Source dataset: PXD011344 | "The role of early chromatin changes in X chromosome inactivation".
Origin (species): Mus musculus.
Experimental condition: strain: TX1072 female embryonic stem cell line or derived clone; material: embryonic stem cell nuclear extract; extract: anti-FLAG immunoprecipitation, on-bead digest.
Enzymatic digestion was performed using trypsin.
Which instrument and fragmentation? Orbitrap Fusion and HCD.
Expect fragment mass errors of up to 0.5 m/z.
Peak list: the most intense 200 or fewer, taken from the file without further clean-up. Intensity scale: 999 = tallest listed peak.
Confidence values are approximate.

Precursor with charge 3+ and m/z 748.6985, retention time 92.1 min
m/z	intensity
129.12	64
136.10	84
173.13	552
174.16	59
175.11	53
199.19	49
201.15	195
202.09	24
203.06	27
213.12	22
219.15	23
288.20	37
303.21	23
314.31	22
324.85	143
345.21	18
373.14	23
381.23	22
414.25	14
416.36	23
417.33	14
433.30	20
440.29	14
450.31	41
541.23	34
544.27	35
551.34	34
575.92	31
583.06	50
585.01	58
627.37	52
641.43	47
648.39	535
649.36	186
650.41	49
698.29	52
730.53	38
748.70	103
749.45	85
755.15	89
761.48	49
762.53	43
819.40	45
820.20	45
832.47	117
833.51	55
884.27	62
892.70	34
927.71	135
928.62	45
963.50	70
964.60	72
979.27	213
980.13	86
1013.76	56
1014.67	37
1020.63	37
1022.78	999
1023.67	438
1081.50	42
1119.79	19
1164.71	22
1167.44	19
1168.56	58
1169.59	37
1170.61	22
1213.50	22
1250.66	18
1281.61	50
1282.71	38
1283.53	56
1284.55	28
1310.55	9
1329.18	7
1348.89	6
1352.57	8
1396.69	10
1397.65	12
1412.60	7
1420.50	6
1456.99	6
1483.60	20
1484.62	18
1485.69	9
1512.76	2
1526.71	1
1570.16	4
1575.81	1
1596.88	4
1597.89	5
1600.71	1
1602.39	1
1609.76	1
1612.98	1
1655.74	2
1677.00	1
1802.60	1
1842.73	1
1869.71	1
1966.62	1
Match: SLSCSEEFRELMALPTFGAR
Est. probability: 99%
Close rivals: none found
PTMs: none
Theoretical neutral mass: 2243.0715 Da
Bonds covered: 13 of 19
Protein match: Protein MCM10 homolog (Mcm10, Q0VBD2)
Protein positions: 527-546
Explained peaks:
mz,ion
173.13,a2
201.15,b2
288.20,b3
303.21,y3
324.85,y6++
373.14,b4-H2O
381.23,y7++
433.30,y4-NH3
450.31,y4
551.34,y5
575.92,b10-H2O++
585.01,b10++
641.43,b11++
648.39,y6
649.36,y6 M+1
755.15,y13++
761.48,y7
819.40,y14++
832.47,y8
833.51,y8 M+1
927.71,y16++
963.50,y9
979.27,y17++
1022.78,y18++
1168.56,b10
1169.59,b10 M+1
1281.61,b11
1282.71,b11 M+1
1412.60,b12